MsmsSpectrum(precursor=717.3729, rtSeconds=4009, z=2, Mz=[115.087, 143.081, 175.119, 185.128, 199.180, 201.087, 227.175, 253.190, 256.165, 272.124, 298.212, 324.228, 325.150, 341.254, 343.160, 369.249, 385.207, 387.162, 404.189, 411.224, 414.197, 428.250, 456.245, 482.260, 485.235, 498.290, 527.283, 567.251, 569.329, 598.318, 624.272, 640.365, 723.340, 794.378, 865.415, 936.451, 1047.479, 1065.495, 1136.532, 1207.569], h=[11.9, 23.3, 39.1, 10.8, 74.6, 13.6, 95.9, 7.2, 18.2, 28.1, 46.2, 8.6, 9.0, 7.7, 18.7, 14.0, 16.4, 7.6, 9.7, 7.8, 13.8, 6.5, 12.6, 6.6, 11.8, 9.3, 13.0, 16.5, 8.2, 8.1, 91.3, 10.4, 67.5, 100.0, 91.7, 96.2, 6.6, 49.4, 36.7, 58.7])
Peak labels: int AA-28 at 115.087, int AA at 143.081, y1 at 175.119, int LA at 185.128, a2 at 199.180, int AE at 201.087, b2 at 227.175, int LAA at 256.165, int AAE at 272.124, b3 at 298.212, a4 at 341.254, int AAEA at 343.160, b4 at 369.249, int LAAE at 385.207, y3-17 at 387.162, y3 at 404.189, b5 at 498.290, y4 at 567.251, b6 at 569.329, y5 at 624.272, b7 at 640.365, y6 at 723.340, y7 at 794.378, y8 at 865.415, y9 at 936.451, y10-18 at 1047.479, y10 at 1065.495, y11 at 1136.532, y12 at 1207.569
Suggested sequence: LLAAEAAAVGYNDR [99%]
Modified residues: none
Precursor mass error: +0.1 ppm
Matched intensity: 91%
Backbone bonds with an ion: 11 of 13
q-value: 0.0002
Organism: Sparus aurata
Order not shown by the fragments: N12-D13

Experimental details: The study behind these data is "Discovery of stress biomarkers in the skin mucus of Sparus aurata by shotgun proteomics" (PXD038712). This sample is of Sparus aurata origin. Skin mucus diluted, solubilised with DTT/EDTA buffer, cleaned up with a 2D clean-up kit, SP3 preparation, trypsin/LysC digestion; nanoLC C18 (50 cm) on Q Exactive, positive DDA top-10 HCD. Protease: trypsin. Source instrument: Q Exactive.